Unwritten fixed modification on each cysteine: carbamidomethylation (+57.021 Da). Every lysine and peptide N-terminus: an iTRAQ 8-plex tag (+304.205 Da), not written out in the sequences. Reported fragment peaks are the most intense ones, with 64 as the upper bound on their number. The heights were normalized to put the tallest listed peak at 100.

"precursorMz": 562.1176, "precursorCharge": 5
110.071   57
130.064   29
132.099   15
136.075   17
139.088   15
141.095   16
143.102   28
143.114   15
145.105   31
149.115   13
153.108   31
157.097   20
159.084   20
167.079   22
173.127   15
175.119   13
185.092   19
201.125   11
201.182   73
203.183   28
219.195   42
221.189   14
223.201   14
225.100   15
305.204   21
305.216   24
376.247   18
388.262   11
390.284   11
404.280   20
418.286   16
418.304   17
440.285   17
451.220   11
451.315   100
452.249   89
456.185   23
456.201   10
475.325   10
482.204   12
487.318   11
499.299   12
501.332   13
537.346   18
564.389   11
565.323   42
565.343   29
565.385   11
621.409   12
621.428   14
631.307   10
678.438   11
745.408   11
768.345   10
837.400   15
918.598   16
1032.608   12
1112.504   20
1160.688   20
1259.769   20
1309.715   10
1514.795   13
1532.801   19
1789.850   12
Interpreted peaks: y1 (451.315) | b1 (452.249) | H immonium (110.071) | b2 (565.323) | intact tag (305.216) | b11 (1532.801) | a2 (537.346) | y6 (918.598) | y3 (621.428) | b2-CH4SO (501.332) | b11-H2O (1514.795)
Interpretation: M(ox)LISSEDVLHSWAVPSLGLK
Probability correct: 90%
Also possible: -
Modifications: oxidation on M1; Formula: C113[13C]14H208N30[15N]2O36S; Calculated mass: 2805.5560 Da; Mass error: -1.6 ppm; Explained intensity: 30%; Bonds covered: 6 of 19; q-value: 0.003; Residues the ladder does not order: I3-S11, W12-V14, P15-L17, G18-L19

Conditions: This one is from Felis catus. Recorded for this sample: time: 7 days post-infection. The protease used was trypsin. The data come from TripleTOF 5600.